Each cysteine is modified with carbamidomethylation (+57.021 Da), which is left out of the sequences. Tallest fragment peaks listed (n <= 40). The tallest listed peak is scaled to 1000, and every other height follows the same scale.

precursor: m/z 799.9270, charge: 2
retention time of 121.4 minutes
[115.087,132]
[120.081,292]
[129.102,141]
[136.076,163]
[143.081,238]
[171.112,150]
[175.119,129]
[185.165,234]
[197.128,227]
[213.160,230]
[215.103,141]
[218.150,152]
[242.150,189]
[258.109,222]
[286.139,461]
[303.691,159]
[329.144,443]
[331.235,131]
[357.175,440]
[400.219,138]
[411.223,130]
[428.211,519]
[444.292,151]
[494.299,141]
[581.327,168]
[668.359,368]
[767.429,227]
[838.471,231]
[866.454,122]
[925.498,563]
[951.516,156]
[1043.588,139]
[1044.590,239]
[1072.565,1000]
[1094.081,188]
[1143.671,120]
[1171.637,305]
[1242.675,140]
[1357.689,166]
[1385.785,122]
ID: AAVDAVFSAVSSYLAK [near certain]
Modified residues: none; Molecular formula: C73H115N17O23; Share of listed intensity explained: 70%; Backbone bonds with an ion: 13 of 15; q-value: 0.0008; Organism: Streptococcus mutans; Observed mass: 1597.839 Da; Cleavage: one end was not made by the enzyme; Stretches of unproven order: A15-K16
Assignments: a2 115.087, Imm-F 120.081, y1-H2O 129.102, Imm-Y 136.076, b2 143.081, internal-AV 171.112, internal-VD 215.103, y2 218.150, b3 242.150, internal-AVD 286.139, y3 331.235, b4 357.175, a5 400.219, y8-NH3^2 411.223, b5 428.211, y4 494.299, y5 581.327, y6 668.359, y7 767.429, y8 838.471, y9 925.498, y10 1072.565, y11 1171.637, y12 1242.675, y13 1357.689

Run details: Derived from Streptococcus mutans serotype C. Sample details: material: cytoplasmic membrane; medium: Terleckyj defined medium; genotype: wild type. Cleavage enzyme: trypsin. Acquisition was done on Q Exactive HF.